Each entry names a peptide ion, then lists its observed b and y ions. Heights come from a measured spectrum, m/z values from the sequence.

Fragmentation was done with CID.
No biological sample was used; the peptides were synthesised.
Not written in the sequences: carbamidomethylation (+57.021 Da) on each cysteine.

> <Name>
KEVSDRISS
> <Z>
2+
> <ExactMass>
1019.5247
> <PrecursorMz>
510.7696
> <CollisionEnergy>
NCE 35
MZ=222.626|INT=80 [b4^2]
MZ=258.145|INT=50 [b2]
MZ=357.213|INT=90 [b3]
MZ=358.190|INT=30 [b6^2]
MZ=382.201|INT=10 [y7^2]
MZ=444.245|INT=30 [b4]
MZ=446.722|INT=40 [y8^2]
MZ=462.267|INT=240 [y4]
MZ=559.272|INT=140 [b5]
MZ=577.294|INT=90 [y5]
MZ=664.326|INT=460 [y6]
MZ=715.373|INT=30 [b6]
MZ=763.394|INT=999 [y7]
MZ=892.437|INT=929 [y8]

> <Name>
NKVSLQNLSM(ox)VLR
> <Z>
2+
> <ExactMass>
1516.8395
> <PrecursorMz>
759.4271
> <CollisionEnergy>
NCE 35
MZ=243.145|INT=10 [b2]
MZ=288.203|INT=80 [y2]
MZ=342.214|INT=370 [b3]
MZ=387.271|INT=110 [y3]
MZ=392.719|INT=40 [b7^2]
MZ=424.737|INT=20 [y7^2]
MZ=429.246|INT=100 [b4]
MZ=449.261|INT=20 [b8^2]
MZ=492.777|INT=10 [b9^2]
MZ=534.307|INT=70 [y4]
MZ=542.330|INT=130 [b5]
MZ=545.308|INT=60 [y9^2]
MZ=566.295|INT=30 [b10^2]
MZ=588.824|INT=60 [y10^2]
MZ=615.829|INT=30 [b11^2]
MZ=621.339|INT=420 [y5]
MZ=638.358|INT=50 [y11^2]
MZ=670.388|INT=330 [b6]
MZ=672.371|INT=40 [b12^2]
MZ=702.406|INT=509 [y12^2]
MZ=734.423|INT=230 [y6]
MZ=784.431|INT=130 [b7]
MZ=848.466|INT=360 [y7]
MZ=897.515|INT=230 [b8]
MZ=976.524|INT=340 [y8]
MZ=984.547|INT=70 [b9]
MZ=1089.609|INT=230 [y9]
MZ=1131.583|INT=50 [b10]
MZ=1176.641|INT=999 [y10]
MZ=1230.651|INT=60 [b11]
MZ=1275.709|INT=60 [y11]
MZ=1343.735|INT=170 [b12]

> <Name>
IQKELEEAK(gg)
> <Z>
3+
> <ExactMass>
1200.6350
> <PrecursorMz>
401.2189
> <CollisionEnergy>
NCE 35
MZ=242.150|INT=60 [b2]
MZ=261.156|INT=60 [y1]
MZ=332.193|INT=60 [y2]
MZ=370.245|INT=10 [b3]
MZ=371.211|INT=60 [b6^2]
MZ=435.732|INT=40 [b7^2]
MZ=461.235|INT=20 [y3]
MZ=471.251|INT=50 [b8^2]
MZ=480.753|INT=170 [y7^2]
MZ=544.783|INT=999 [y8^2]
MZ=741.414|INT=10 [b6]

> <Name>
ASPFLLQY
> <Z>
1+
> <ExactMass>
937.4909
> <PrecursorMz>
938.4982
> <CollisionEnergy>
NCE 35
MZ=310.140|INT=10 [y2]
MZ=403.198|INT=20 [b4]
MZ=423.224|INT=30 [y3]
MZ=516.282|INT=230 [b5]
MZ=536.308|INT=40 [y4]
MZ=629.366|INT=779 [b6]
MZ=757.424|INT=779 [b7]
MZ=780.429|INT=999 [y6]

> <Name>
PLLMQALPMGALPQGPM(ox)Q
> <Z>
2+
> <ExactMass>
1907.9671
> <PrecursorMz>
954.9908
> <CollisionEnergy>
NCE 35
MZ=391.165|INT=20 [y3]
MZ=448.186|INT=70 [y4]
MZ=583.327|INT=40 [b5]
MZ=654.364|INT=70 [b6]
MZ=673.297|INT=999 [y6]
MZ=767.448|INT=589 [b7]
MZ=786.381|INT=300 [y7]
MZ=857.419|INT=40 [y8]
MZ=914.440|INT=80 [y9]
MZ=995.542|INT=60 [b9]
MZ=1052.563|INT=20 [b10]
MZ=1123.600|INT=270 [b11]
MZ=1142.533|INT=919 [y11]
MZ=1236.684|INT=879 [b12]
MZ=1255.617|INT=40 [y12]
MZ=1326.654|INT=10 [y13]
MZ=1454.713|INT=10 [y14]
MZ=1461.796|INT=50 [b14]
MZ=1518.817|INT=20 [b15]
MZ=1585.754|INT=10 [y15]

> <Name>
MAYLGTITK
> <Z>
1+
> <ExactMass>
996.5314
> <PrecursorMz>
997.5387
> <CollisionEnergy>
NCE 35
MZ=361.245|INT=210 [y3]
MZ=366.148|INT=421 [b3]
MZ=462.292|INT=263 [y4]
MZ=479.232|INT=368 [b4]
MZ=519.314|INT=841 [y5]
MZ=536.254|INT=131 [b5]
MZ=632.398|INT=894 [y6]
MZ=637.301|INT=368 [b6]
MZ=750.385|INT=342 [b7]
MZ=795.461|INT=999 [y7]
MZ=851.433|INT=289 [b8]
MZ=866.498|INT=105 [y8]